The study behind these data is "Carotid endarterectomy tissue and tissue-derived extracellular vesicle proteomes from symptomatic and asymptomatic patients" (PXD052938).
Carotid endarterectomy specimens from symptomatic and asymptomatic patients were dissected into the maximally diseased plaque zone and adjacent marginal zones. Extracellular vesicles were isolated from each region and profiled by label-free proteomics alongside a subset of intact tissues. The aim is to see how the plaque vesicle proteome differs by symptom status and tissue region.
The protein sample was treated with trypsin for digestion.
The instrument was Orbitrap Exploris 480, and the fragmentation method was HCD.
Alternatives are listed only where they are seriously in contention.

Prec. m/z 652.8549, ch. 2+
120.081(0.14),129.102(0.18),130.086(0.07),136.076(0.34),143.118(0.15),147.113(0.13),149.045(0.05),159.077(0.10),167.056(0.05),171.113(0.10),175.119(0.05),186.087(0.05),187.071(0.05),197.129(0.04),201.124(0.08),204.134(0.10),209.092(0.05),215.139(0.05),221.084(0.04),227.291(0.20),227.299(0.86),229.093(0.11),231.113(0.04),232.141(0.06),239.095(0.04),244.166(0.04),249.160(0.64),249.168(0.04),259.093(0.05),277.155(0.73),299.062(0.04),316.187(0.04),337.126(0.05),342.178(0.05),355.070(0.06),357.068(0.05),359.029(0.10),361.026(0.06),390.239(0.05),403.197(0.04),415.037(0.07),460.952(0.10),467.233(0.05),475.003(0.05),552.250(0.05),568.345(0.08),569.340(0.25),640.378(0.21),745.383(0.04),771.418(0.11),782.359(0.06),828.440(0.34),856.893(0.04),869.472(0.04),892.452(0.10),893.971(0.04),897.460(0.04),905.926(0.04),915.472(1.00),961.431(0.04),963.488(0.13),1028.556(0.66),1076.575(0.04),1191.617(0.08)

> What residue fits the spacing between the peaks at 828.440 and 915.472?
Measured gap 87.032 versus residue mass 87.032: a match to serine (S).

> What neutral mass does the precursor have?
The neutral mass is 1303.695 Da, from (m/z − 1.00728) × 2.

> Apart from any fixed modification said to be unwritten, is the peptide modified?
No modifications to list.

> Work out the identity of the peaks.
- y9, 915.472
- b2, 277.155
- y10, 1028.556
- a2, 249.160
- Y immonium, 136.076
- y8, 828.440
- y5, 569.340
- y6, 640.378
- y7, 771.418
- y11, 1191.617
- y2-H2O, 201.124
- b3, 390.239
- y9-H2O, 897.460
- y3, 316.187

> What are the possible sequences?
- IYISGMAPRPSL (99%)

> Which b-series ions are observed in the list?
b2 and b3.